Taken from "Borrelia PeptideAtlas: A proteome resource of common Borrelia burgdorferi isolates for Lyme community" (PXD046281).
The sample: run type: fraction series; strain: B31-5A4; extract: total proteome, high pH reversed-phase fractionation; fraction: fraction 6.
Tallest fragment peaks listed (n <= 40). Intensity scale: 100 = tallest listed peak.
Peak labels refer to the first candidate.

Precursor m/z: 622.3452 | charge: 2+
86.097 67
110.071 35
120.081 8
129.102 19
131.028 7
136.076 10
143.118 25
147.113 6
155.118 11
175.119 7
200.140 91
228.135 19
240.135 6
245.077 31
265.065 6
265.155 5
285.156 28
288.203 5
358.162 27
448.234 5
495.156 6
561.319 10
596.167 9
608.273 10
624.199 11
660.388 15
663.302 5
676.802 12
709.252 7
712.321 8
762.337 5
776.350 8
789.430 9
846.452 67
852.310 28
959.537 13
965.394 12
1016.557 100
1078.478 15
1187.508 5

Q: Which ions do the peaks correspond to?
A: y1 +R at 175.119, y6 at 846.452, y7 +L at 959.537, y8 +G at 1016.557, b2 +(+42.01)-GK at 228.135, b3 +G at 285.156, a2 at 200.140, int. EN(+0.98) at 245.077, int. LEN(+0.98) at 358.162, immonium L/I at 86.097

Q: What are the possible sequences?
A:
1. (+42.01)-GKGLWKLEN(+0.98)R, probability 0.99